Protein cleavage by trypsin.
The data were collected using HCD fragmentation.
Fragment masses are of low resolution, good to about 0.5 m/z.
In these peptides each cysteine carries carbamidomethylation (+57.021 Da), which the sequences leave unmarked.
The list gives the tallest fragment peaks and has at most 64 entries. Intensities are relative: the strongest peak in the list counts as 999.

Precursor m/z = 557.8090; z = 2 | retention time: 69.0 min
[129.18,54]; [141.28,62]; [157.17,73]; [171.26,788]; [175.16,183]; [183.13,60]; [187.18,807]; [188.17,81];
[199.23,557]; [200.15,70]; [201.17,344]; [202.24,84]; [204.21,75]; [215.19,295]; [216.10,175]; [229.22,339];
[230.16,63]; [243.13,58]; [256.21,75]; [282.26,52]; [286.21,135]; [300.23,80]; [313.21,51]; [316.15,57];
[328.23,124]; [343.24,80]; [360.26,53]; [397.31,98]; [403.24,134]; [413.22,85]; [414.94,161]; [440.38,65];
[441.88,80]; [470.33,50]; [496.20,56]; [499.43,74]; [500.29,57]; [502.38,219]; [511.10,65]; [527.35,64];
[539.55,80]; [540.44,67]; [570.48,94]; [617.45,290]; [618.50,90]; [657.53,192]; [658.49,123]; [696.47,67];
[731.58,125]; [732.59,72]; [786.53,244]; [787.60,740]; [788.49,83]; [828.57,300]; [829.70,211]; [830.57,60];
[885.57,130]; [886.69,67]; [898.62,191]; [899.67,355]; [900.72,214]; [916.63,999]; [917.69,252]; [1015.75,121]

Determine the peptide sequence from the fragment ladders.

A neutral mass of 1113.603 Da follows from the precursor at m/z 557.8090 with charge 2+.

y-ion series, C-terminus onward, starting at 19.018 (water plus a proton):
y1 175.16: +156.14 = R
y3 403.24: +228.08 = a gap (could be D + L/I, or E + V, or M + P, or N + N, in either order)
y4 502.38: +99.14 = V
y5 617.45: +115.07 = D
y7 787.60: +170.15 = a gap (could be A + V, or G + L/I, in either order)
y8 916.63: +129.03 = E
y9 1015.75: +99.12 = V
Spacing between the final y ion and MH+: 98.86 = V

b series, N-terminal residue first, counted from a proton (1.007):
b2 199.23: +198.22 = a gap (could be P + T, or V + V, in either order)
b3 328.23: +129.00 = E

Sequence with mass gaps: VVE[170.15 Da]DV[228.08 Da]R.

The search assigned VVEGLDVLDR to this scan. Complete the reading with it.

170.15 = GL (calculated 170.106)
228.08 = LD (calculated 228.111)
Peptide mass: 1113.603 Da (calculated).

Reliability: 0.99
Interpreted peaks: y1-18 = 157.17; a2 = 171.26; y1 = 175.16; b2 = 199.23; a3 = 300.23; b3 = 328.23; y3 = 403.24; a5 = 470.33; y4 = 502.38; y5 = 617.45; y5 M+1 = 618.50; y7 = 787.60; y7 M+1 = 788.49; y8-18 = 898.62; y8 = 916.63; y8 M+1 = 917.69; y9 = 1015.75